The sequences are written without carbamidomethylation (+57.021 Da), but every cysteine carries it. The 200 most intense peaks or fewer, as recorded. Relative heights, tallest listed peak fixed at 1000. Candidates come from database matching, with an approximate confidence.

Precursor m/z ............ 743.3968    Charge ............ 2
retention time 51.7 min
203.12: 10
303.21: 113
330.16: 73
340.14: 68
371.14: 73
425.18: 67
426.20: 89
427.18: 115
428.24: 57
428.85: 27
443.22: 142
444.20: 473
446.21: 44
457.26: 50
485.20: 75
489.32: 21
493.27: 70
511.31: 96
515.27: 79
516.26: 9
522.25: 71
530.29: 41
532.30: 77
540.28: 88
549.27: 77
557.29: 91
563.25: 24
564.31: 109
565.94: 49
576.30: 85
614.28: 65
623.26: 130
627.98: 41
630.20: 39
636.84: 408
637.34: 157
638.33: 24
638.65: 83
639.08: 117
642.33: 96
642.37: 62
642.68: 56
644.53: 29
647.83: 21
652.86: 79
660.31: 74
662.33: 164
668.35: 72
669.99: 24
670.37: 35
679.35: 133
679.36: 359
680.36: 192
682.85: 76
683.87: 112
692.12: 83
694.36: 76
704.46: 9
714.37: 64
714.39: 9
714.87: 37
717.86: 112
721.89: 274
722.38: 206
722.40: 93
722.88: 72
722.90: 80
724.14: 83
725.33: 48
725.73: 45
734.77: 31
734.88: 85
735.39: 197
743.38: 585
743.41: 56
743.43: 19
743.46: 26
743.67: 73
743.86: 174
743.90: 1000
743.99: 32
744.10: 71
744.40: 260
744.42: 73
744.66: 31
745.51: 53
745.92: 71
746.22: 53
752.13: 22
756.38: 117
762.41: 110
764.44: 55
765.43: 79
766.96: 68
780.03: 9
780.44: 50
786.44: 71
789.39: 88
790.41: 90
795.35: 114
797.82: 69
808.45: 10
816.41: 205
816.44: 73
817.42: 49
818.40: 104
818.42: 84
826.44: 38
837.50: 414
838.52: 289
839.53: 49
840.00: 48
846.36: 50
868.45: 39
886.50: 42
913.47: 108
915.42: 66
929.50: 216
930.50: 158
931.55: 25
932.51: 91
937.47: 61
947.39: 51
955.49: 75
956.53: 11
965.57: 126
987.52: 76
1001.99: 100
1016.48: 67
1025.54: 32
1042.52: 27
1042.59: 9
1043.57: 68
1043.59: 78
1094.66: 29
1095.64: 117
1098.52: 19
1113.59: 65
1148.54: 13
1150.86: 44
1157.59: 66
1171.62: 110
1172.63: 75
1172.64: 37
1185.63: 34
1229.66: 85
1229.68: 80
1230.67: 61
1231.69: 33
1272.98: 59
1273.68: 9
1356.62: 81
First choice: NVTEIIHFWK[+43.0058]R - 0.65
Observed mass: 1484.779 Da
Ions assigned:
444.20 → b4+
636.84 → y9++
679.36 → y4+
929.50 → y6+
816.41 → y5+
680.36 → y4+ isotope
662.33 → y4-NH3+
930.50 → y6+ isotope
637.34 → y9++ isotope
427.18 → b4-NH3+
1171.62 → y8+
557.29 → b5+
790.41 → b7-NH3+
426.20 → b4-H2O+
734.88 → precursor-NH3++
515.27 → y3-NH3+
532.30 → y3+
1172.63 → y8+ isotope
493.27 → int. EIIH
937.47 → b8-NH3+
457.26 → int. TEII
817.42 → y5+ isotope
670.37 → b6+
1025.54 → y7-NH3+
647.83 → b10-NH3++
1042.59 → y7+

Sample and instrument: Experimental condition: organism: Macaca fascicularis; material: sperm. Digestion: trypsin. Recorded on timsTOF Pro.